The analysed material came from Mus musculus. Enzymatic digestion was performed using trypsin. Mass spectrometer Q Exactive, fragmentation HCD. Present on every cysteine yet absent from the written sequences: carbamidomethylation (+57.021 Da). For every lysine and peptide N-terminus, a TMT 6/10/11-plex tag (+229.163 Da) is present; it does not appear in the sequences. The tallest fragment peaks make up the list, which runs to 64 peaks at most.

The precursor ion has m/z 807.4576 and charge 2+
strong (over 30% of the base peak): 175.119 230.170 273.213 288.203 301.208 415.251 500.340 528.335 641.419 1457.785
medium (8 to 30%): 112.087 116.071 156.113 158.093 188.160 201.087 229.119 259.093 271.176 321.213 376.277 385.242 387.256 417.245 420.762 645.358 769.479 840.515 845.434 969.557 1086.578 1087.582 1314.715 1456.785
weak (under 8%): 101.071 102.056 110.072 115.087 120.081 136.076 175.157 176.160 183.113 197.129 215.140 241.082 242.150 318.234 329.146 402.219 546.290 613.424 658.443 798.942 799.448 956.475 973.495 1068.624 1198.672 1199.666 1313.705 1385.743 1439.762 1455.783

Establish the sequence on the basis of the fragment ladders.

The neutral mass is 1612.901 Da for the 2+ precursor at m/z 807.4576.

y ions in order from the C-terminus, measured from water plus a proton (19.018):
y1 175.119: +156.101 = R
y2 288.203: +113.084 = L/I
y3 417.245: +129.042 = E
y4 546.290: +129.045 = E
y5 645.358: +99.068 = V
y7 845.434: +200.076 = possibly A + E (order not shown)
y8 973.495: +128.061 = Q
y9 1086.578: +113.083 = L/I
y10 1199.666: +113.088 = L/I
y11 1313.705: +114.039 = N
The whole peptide (MH+) lies 300.20 above the last y ion, matching A with the terminal +229.16

b series, reading in from the N-terminus, initial value a proton (1.007):
b1 301.208: +300.201 = A with the terminal +229.16
b2 415.251: +114.043 = N
b3 528.335: +113.084 = L/I
b4 641.419: +113.084 = L/I
b5 769.479: +128.060 = Q
b6 840.515: +71.036 = A
b7 969.557: +129.042 = E
b8 1068.624: +99.067 = V

Peptide match ANLLQAEVEELR; calc. mass 1612.899 Da. The masses do not tell L from I, so that choice is not read from the ladders.

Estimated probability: 99%
Assignments: y1 at 175.119, y2 at 288.203, y3 at 417.245, y4 at 546.290, y5 at 645.358, y7 at 845.434, y8 at 973.495, y9 at 1086.578, y10 at 1199.666, y11 at 1313.705, b1 at 301.208, b2 at 415.251, b3 at 528.335, b4 at 641.419, b5 at 769.479, b6 at 840.515, b7 at 969.557, b8 at 1068.624, y1-NH3 at 158.093, y2-NH3 at 271.176, y8-NH3 at 956.475, a1 at 273.213, a2 at 387.256, a3 at 500.340, a4 at 613.424, precursor-NH3^2 at 798.942, internal AE at 201.087, internal EV at 229.119, internal EE-H2O at 241.082, internal LQ at 242.150, internal EE at 259.093, internal QAE at 329.146, immonium Q at 101.071, immonium E at 102.056, immonium R-NH3 at 112.087, cleaved tag at 230.170, precursor-NH3^2 M+1 at 799.448, y9 M+1 at 1087.582